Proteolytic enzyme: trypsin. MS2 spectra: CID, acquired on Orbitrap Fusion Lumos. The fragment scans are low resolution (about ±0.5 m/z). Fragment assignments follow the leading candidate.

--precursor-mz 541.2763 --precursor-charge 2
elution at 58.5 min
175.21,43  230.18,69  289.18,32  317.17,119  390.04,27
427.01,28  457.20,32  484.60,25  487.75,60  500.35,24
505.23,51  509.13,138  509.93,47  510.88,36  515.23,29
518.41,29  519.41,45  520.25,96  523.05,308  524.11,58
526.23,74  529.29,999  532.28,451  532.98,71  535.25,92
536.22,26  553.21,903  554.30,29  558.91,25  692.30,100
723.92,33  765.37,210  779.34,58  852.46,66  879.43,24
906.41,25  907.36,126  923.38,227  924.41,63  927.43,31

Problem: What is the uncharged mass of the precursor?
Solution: 1080.538 Da [(m/z − 1.00728) × 2].

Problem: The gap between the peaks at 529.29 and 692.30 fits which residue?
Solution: The gap equals 163.01 and corresponds to tyrosine (Y), which has a residue mass of 163.06.

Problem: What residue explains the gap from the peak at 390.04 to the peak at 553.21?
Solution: The gap comes to 163.17. The residue that fits is tyrosine (Y), residue mass 163.06.

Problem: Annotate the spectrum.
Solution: 175.21 [y1]; 289.18 [a1]; 317.17 [b1]; 390.04 [y3]; 529.29 [b3]; 532.28 [parent-H2O 2+]; 535.25 [y4-H2O]; 553.21 [y4]; 554.30 [y4 13C]; 692.30 [b4]; 765.37 [y6]; 779.34 [b5]; 879.43 [a6]; 907.36 [b6]

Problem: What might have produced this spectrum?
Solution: [TMT6plex]-SPDYSQR (prob. 98%)

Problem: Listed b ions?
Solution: b1, b3, b4, b5 and b6.

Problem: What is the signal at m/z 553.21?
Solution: The peak at m/z 553.21 belongs to y4, i.e. the last 4 residues (YSQR), charge 1+.